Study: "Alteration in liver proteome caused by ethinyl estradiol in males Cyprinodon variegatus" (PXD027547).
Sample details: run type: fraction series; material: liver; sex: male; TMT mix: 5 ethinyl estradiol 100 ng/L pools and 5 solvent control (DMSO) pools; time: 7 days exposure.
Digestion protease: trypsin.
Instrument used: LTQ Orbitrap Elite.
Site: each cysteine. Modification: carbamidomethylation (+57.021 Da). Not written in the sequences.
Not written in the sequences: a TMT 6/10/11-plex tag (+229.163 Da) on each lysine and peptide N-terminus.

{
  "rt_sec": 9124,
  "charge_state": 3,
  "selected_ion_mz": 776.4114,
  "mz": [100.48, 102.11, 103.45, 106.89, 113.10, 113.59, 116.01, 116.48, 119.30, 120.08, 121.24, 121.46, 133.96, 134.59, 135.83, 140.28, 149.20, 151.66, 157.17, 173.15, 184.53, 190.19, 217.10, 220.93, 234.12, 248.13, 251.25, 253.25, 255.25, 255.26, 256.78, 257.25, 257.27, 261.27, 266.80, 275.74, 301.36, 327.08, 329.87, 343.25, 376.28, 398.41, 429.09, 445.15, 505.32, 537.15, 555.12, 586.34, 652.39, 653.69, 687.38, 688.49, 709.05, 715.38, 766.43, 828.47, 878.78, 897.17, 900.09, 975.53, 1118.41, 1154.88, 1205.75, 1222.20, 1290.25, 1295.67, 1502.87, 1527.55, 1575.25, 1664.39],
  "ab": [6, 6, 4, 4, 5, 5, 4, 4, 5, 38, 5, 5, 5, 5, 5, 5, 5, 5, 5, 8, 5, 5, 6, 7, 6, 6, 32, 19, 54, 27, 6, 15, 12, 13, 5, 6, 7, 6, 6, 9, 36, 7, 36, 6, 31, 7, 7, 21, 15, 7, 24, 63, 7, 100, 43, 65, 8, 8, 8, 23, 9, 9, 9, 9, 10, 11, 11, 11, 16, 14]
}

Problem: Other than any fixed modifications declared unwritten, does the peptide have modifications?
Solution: No, none.

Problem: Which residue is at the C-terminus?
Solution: It is lysine (K).

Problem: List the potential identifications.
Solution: LENELFSGGNTGINFEK (confidence 90%)

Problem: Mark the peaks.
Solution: 120.08 -> F immonium | 343.25 -> b1 | 376.28 -> y1 | 505.32 -> y2 | 586.34 -> b3 | 652.39 -> y3 | 687.38 -> a4 | 715.38 -> b4 | 766.43 -> y4 | 828.47 -> b5 | 975.53 -> b6

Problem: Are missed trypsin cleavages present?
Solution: Missed cleavages: none.